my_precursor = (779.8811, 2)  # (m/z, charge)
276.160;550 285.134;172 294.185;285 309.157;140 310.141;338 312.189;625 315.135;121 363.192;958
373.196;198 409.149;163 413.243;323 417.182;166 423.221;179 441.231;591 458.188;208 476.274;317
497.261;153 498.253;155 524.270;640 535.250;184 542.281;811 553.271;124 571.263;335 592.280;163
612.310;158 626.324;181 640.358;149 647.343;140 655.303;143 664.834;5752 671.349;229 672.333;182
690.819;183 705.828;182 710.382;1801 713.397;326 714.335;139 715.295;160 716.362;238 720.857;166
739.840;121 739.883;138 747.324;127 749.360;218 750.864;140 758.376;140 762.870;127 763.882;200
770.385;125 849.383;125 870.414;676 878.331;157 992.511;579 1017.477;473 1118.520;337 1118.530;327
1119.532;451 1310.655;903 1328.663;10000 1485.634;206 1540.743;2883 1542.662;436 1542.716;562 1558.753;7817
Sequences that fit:
1) ETPLTFC[+57.0215]PHLSEK - very strong, 99%
Mods: carbamidomethylation on C7
Elemental formula: C69H107N17O22S
Theoretical neutral mass: 1557.7497 Da
Backbone bonds with an ion: 8 of 12
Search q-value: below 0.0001
Precursor neutral mass: 1557.748 Da
Stretches of unproven order: E1-T2, P3-L4, P8-H9, E12-K13
Marked peaks:
276.160;550(y(2)) 285.134;172(none) 294.185;285(none) 309.157;140(none) 310.141;338(b(3)-H2O) 312.189;625(int TPL) 315.135;121(none) 363.192;958(y(3))
373.196;198(none) 409.149;163(none) 413.243;323(none) 417.182;166(none) 423.221;179(b(4)-H2O) 441.231;591(b(4)) 458.188;208(none) 476.274;317(y(4))
497.261;153(none) 498.253;155(none) 524.270;640(b(5)-H2O) 535.250;184(none) 542.281;811(b(5)) 553.271;124(none) 571.263;335(none) 592.280;163(none)
612.310;158(none) 626.324;181(none) 640.358;149(none) 647.343;140(none) 655.303;143(none) 664.834;5752(y(11) 2+) 671.349;229(b(6)-H2O) 672.333;182(none)
690.819;183(none) 705.828;182(none) 710.382;1801(y(6)) 713.397;326(none) 714.335;139(none) 715.295;160(none) 716.362;238(none) 720.857;166(none)
739.840;121(none) 739.883;138(none) 747.324;127(none) 749.360;218(none) 750.864;140(none) 758.376;140(none) 762.870;127(none) 763.882;200(none)
770.385;125(none) 849.383;125(b(7)) 870.414;676(y(7)) 878.331;157(none) 992.511;579(none) 1017.477;473(y(8)) 1118.520;337(none) 1118.530;327(y(9))
1119.532;451(y(9) M+1) 1310.655;903(y(11)-H2O) 1328.663;10000(y(11)) 1485.634;206(none) 1540.743;2883(none) 1542.662;436(none) 1542.716;562(none) 1558.753;7817(precursor)

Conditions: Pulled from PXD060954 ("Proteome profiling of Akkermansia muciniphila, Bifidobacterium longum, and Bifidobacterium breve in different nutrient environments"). Organism: Akkermansia muciniphila ATCC BAA-835. Recorded for this sample: strain: ATCC BAA-835; treatment: monoculture; medium: BHI base medium; material: cell pellet; time: 24 h. The proteins had been digested by trypsin. MS/MS acquired on timsTOF Pro.